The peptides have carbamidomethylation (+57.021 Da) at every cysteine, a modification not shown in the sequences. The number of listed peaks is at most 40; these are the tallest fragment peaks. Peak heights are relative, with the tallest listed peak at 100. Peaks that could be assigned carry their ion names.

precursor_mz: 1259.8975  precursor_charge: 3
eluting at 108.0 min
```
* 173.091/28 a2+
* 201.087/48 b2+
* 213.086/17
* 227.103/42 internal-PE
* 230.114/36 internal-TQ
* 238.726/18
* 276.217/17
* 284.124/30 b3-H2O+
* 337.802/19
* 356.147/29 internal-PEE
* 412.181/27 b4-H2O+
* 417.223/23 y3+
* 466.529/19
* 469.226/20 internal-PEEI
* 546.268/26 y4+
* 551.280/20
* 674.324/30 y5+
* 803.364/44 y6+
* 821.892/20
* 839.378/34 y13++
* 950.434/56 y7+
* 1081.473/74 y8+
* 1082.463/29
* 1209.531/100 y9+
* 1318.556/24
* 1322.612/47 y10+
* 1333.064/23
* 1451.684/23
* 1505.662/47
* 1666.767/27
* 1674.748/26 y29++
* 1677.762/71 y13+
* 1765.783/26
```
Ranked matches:
  AETQPELGTWGDGKGEDELSPEEIQMFEQENQR (confidence 90%)
Elemental formula: C159H241N43O62S
Mass error: -1.1 ppm
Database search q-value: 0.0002
Source protein: Syntaxin-18 (STX18, Q9P2W9)
Taxon: Homo sapiens
Measured neutral mass: 3776.671 Da
Termini: one end was not made by the enzyme
Residues whose order the peaks leave open: A1-E2, T3-Q4, P5-S20, P21-E23, N31-R33

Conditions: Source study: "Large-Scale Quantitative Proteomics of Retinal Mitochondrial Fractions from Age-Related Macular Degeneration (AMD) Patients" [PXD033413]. In terms of species, the sample is from Homo sapiens. Conditions of this sample: material: retinal pigment epithelium, organelle-enriched fraction; clinical group: early AMD (Minnesota Grading System stage 2). The protein sample was treated with trypsin for digestion. The spectra were recorded on Orbitrap Fusion Lumos.